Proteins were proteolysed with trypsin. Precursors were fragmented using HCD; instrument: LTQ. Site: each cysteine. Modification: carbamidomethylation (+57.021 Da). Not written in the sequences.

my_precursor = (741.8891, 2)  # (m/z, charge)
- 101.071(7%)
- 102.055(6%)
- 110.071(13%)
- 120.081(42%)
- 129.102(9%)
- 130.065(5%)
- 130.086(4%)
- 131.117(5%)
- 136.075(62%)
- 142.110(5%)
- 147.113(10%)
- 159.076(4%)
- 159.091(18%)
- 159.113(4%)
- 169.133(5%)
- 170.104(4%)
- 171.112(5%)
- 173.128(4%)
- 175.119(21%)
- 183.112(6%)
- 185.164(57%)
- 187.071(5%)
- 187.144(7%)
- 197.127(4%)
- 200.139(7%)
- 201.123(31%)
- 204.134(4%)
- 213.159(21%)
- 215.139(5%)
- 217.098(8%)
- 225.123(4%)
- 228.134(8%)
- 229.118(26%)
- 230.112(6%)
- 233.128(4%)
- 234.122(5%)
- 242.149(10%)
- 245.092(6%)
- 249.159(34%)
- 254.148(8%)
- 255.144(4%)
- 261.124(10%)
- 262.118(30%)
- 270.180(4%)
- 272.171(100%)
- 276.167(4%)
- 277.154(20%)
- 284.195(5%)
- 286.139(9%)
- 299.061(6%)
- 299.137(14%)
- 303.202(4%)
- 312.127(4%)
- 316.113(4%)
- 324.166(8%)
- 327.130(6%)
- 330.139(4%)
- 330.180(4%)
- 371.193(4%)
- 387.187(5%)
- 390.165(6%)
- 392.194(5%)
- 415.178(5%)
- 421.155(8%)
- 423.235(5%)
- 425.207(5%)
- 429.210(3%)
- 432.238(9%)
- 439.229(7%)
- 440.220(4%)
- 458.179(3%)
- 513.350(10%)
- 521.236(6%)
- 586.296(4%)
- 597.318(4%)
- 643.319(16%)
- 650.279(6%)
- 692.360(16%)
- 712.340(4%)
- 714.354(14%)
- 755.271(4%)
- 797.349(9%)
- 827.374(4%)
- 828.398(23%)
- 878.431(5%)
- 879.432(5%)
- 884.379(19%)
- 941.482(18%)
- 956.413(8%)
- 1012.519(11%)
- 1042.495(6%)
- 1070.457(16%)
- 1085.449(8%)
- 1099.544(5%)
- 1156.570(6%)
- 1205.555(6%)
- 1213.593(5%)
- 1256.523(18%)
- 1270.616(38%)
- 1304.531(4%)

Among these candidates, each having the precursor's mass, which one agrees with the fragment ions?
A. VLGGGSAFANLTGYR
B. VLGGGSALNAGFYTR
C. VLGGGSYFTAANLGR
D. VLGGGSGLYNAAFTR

Chosen: B (VLGGGSALNAGFYTR).

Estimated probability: 99%
Identified fragments:
120.081 → imm F
136.075 → imm Y
175.119 → y1
185.164 → a2
213.159 → b2
228.134 → int(LGG)
270.180 → b3
276.167 → y2
439.229 → y3
586.296 → y4
643.319 → y5
714.354 → y6
828.398 → y7
941.482 → y8
1012.519 → y9
1099.544 → y10
1156.570 → y11
1213.593 → y12
1270.616 → y13
Further peaks fit a co-eluting peptide: VEGEWSFEENMK/2 at m/z 742.82, with y1 147.113, b2 229.118, b3 286.139, y3 392.194, y4 521.236, y5 650.279, y6 797.349, y7 884.379, y8 1070.457, y10 1256.523